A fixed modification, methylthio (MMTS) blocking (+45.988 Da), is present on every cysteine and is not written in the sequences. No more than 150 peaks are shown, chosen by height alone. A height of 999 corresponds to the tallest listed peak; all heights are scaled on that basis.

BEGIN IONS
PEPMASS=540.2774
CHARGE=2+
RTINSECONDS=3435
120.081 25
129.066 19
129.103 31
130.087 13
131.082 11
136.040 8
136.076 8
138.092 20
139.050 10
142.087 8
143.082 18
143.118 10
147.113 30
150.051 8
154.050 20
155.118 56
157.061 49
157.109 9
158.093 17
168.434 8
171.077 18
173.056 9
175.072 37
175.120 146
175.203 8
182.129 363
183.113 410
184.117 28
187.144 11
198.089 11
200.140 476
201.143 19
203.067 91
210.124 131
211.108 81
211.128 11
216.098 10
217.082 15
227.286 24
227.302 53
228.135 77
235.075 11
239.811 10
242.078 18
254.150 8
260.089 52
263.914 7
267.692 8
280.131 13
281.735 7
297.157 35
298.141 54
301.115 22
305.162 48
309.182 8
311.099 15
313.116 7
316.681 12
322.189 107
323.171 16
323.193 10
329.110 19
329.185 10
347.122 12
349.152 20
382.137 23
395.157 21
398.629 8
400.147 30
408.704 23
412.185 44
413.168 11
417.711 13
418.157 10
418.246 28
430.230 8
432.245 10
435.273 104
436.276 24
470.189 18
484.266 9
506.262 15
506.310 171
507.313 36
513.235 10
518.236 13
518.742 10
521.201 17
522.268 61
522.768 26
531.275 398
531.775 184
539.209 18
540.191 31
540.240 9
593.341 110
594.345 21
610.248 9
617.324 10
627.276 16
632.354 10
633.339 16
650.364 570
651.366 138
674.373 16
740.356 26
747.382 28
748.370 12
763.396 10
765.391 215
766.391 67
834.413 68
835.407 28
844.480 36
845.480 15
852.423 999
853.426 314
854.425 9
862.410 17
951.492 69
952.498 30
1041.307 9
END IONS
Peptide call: QVSDGSALFR
Confidence: 99%
Molecular formula: C46H74N14O16; Monoisotopic mass: 1078.5407 Da; Precursor error: -0.4 ppm; Matched intensity: 73%; Backbone bonds with an ion: 9 of 9; Specificity: one end was not made by the enzyme; Stretches of unproven order: none
Peak annotations:
immonium F: 120.081
y1-H2O+: 157.109
y1-NH3+: 158.093
internal-DG: 173.056
internal-SD-CO: 175.072
y1+: 175.120
internal-GSA-H2O: 198.089
a2+: 200.140
a2+ 13C: 201.143
internal-SD: 203.067
b2-H2O+: 210.124
b2-NH3+: 211.108
b2-H2O+ 13C: 211.128
internal-GSA: 216.098
b2+: 228.135
internal-SDG-H2O: 242.078
internal-SDG: 260.089
b3-H2O+: 297.157
b3-NH3+: 298.141
y2-NH3+: 305.162
y6-H2O++: 316.681
y2+: 322.189
y2+ 13C: 323.193
internal-GSAL: 329.185
internal-SDGS: 347.122
b4-H2O+: 412.185
b4-NH3+: 413.168
y8-H2O++: 417.711
y3-NH3+: 418.246
y3+: 435.273
y3+ 13C: 436.276
b5-NH3+: 470.189
y4+: 506.310
y4+ 13C: 507.313
parent-H2O++: 531.275
parent-H2O++ 13C: 531.775
y5+: 593.341
y5+ 13C: 594.345
b7-H2O+: 627.276
y6-H2O+: 632.354
y6-NH3+: 633.339
y6+: 650.364
y6+ 13C: 651.366
b8-H2O+: 740.356
y7-H2O+: 747.382
y7-NH3+: 748.370
y7+: 765.391
y7+ 13C: 766.391
y8-H2O+: 834.413
y8+: 852.423
y8+ 13C: 853.426
y8+ 13C2: 854.425
y9+: 951.492
y9+ 13C: 952.498

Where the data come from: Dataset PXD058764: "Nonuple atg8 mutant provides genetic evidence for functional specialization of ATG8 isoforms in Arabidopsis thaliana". Species: Arabidopsis thaliana. Experimental condition: strain: Col-0; material: seedlings, 7-day-old; extract: streptavidin pull-down of biotinylated proteins, on-bead trypsin digest. Cleavage enzyme: trypsin. Fragmentation: HCD; instrument: Orbitrap Exploris 480.